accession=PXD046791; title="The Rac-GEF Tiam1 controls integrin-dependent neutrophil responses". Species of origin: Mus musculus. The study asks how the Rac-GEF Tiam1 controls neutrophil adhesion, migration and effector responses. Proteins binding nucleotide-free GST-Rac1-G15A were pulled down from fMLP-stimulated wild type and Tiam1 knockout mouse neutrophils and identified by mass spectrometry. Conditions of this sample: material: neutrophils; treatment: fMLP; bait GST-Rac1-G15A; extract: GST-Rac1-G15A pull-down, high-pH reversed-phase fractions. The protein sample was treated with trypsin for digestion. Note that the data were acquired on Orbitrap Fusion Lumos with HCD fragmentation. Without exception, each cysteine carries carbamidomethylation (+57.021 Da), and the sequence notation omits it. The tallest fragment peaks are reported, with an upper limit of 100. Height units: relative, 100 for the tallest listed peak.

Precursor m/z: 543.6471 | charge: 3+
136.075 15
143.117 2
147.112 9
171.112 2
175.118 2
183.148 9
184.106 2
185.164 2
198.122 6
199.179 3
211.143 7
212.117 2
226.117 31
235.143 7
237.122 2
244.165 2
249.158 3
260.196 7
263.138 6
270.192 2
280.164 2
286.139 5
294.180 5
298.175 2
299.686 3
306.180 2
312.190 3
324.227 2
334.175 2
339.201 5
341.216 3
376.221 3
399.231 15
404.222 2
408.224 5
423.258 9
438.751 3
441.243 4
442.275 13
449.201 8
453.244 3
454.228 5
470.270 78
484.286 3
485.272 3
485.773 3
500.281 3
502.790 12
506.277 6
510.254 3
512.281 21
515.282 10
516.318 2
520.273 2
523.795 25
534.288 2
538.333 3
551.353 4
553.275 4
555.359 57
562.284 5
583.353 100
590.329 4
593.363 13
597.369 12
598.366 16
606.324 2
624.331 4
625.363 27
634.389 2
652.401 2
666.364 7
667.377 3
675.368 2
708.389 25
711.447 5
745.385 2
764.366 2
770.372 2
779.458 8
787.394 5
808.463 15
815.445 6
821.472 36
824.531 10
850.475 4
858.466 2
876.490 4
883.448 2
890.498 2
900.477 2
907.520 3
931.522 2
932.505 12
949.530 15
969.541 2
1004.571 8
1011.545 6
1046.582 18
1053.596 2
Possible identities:
  RIEAIPQIDK(+42.01)YLK [90%]
Chemical formula: C75H125N19O21
Theoretical neutral mass: 1627.9297 Da
Explained intensity: 67%
Backbone bonds with an ion: 11 of 12
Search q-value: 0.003
Source protein: Glutathione S-transferase class-mu 26 kDa isozyme (P08515)
Measured neutral mass: 1627.919 Da
Residues the ladder does not order: R1-I2
Explained peaks:
- 136.075: immonium Y
- 143.117: immonium K(ac)
- 147.112: y1+
- 183.148: internal IP-CO
- 198.122: internal PQ-CO
- 211.143: internal IP
- 226.117: internal PQ
- 260.196: y2+
- 270.192: b2+
- 286.139: internal DK(+42.01)
- 306.180: internal K(+42.01)Y-CO
- 334.175: internal K(+42.01)Y
- 339.201: internal IPQ
- 399.231: b3+
- 423.258: y3+
- 442.275: a4+
- 449.201: internal DK(+42.01)Y
- 453.244: b4-NH3+
- 454.228: internal PQID
- 470.270: b4+
- 515.282: y8-NH3++
- 523.795: y8++
- 555.359: a5+
- 562.284: internal IDK(+42.01)Y
- 583.353: b5+
- 593.363: y4+
- 624.331: internal PQIDK(+42.01)
- 708.389: y5+
- 787.394: internal PQIDK(+42.01)Y
- 808.463: b7+
- 821.472: y6+
- 931.522: y7-H2O+
- 932.505: y7-NH3+
- 949.530: y7+
- 1046.582: y8+